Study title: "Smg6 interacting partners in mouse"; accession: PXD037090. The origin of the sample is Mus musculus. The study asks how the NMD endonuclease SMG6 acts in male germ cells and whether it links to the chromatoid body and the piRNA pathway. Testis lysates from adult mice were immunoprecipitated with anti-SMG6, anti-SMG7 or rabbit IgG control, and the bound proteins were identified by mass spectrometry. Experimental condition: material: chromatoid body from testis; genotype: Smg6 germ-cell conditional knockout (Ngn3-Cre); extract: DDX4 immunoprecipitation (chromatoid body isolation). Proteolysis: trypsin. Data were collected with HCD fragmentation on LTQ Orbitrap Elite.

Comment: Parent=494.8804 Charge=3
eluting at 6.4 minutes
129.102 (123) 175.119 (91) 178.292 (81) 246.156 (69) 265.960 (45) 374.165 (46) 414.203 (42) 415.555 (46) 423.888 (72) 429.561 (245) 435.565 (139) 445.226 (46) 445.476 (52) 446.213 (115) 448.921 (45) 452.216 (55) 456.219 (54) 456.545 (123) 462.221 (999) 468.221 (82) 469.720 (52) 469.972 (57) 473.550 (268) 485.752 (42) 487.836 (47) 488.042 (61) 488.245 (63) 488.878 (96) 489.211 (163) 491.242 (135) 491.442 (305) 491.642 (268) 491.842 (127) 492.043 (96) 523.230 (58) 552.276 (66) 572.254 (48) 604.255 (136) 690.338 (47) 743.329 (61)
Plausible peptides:
1) M(+15.99)KTETESHSNM(+15.99)R: 0.90
Calculated monoisotopic mass: 1481.6239 Da
Mass error: -3.0 ppm
Source protein: Pericentriolar material 1 protein (Pcm1, Q9R0L6)
Residues: 1528-1539
Residues whose order the peaks leave open: M1-K2, T3-E4, T5-E6, S7-H8, S9-M11
Assigned peaks:
129.102 (123)[unknown] 175.119 (91)[y1] 178.292 (81)[unknown] 246.156 (69)[unknown] 265.960 (45)[unknown] 374.165 (46)[y6++] 414.203 (42)[unknown] 415.555 (46)[unknown] 423.888 (72)[unknown] 429.561 (245)[unknown] 435.565 (139)[unknown] 445.226 (46)[unknown] 445.476 (52)[unknown] 446.213 (115)[unknown] 448.921 (45)[unknown] 452.216 (55)[unknown] 456.219 (54)[unknown] 456.545 (123)[unknown] 462.221 (999)[unknown] 468.221 (82)[unknown] 469.720 (52)[unknown] 469.972 (57)[unknown] 473.550 (268)[prec-CH4SO+++] 485.752 (42)[unknown] 487.836 (47)[unknown] 488.042 (61)[unknown] 488.245 (63)[unknown] 488.878 (96)[prec-H2O+++] 489.211 (163)[y8++] 491.242 (135)[unknown] 491.442 (305)[unknown] 491.642 (268)[unknown] 491.842 (127)[unknown] 492.043 (96)[unknown] 523.230 (58)[y4] 552.276 (66)[unknown] 572.254 (48)[y10-CH4SO++] 604.255 (136)[y10++] 690.338 (47)[unknown] 743.329 (61)[unknown]